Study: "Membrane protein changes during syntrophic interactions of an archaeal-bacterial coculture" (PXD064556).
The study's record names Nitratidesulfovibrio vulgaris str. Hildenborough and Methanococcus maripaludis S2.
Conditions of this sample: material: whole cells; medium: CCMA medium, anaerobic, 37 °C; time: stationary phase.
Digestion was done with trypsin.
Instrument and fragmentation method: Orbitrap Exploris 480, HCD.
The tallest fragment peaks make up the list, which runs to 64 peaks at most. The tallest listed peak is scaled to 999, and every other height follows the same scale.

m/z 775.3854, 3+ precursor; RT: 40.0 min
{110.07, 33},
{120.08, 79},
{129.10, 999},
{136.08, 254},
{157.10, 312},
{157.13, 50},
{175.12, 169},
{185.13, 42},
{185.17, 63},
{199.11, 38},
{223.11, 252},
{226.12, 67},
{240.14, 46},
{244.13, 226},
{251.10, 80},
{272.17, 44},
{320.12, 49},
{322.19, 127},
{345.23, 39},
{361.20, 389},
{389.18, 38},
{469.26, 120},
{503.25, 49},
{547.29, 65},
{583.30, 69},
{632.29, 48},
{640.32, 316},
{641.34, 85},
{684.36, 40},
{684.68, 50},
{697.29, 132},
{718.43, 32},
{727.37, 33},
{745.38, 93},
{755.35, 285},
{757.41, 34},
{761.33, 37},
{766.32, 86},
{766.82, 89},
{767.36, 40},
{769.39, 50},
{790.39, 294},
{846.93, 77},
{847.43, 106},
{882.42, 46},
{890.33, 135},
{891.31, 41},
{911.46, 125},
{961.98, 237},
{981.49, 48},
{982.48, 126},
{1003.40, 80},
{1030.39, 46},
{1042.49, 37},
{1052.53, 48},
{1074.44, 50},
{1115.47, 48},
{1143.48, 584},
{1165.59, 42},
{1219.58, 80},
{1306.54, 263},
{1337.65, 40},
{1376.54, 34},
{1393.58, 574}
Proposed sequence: SGEKTELPVEGFAEAFRDWR (confidence 90%)
Modified residues: none
Elemental formula: C104H154N28O33
Precursor error: +4.8 ppm
Source protein: Proline--tRNA ligase (proS, Q72CD8)
Location: 546-565
Species: Nitratidesulfovibrio vulgaris
Measured neutral mass: 2323.134 Da
Residues whose order the peaks leave open: S1-K4, P8-D18
Assignments: 120.08: immonium F, 175.12: y1, 361.20: y2, 503.25: b5, 632.29: b6, 727.37: b7-H2O, 745.38: b7, 769.39: p-H2O 3+, 790.39: y13 2+, 846.93: y14 2+, 847.43: y14 2+ iso1, 911.46: y15 2+, 961.98: y16 2+, 982.48: b18 2+, 1052.53: b10-H2O